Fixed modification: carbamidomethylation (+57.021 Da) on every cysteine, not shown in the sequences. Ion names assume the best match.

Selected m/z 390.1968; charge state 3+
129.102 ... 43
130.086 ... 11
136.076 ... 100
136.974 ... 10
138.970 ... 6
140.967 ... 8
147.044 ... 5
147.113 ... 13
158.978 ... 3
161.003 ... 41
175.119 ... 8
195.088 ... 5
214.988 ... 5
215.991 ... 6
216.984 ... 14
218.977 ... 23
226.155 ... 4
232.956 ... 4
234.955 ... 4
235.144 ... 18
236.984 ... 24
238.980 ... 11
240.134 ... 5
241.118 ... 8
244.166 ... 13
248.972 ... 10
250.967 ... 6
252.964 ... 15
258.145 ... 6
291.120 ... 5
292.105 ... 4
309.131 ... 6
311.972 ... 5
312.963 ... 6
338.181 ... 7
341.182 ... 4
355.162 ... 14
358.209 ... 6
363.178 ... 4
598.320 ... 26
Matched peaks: y1 +K 147.113, y2 +P 244.166, y3 +N 358.209, y5 +PE[+14.0157] 598.320, y1-H2O 129.102, y1-NH3 130.086, y2-H2O 226.155, y3-NH3 341.182, a2 235.144, int(NGH) 309.131, int(PE[+14.0157]N) 355.162, immonium Y 136.076
Ranking:
1. YVNGHPE[+14.0157]NPK	0.40
Neutral mass: 1167.569 Da

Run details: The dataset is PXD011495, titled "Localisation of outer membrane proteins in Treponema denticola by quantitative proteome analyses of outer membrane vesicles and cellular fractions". The sample was taken from Treponema denticola ATCC 35405. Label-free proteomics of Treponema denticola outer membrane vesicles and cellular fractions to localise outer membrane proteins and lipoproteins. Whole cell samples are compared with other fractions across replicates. Cleavage enzyme: trypsin. Mass spectrometer used: Q Exactive.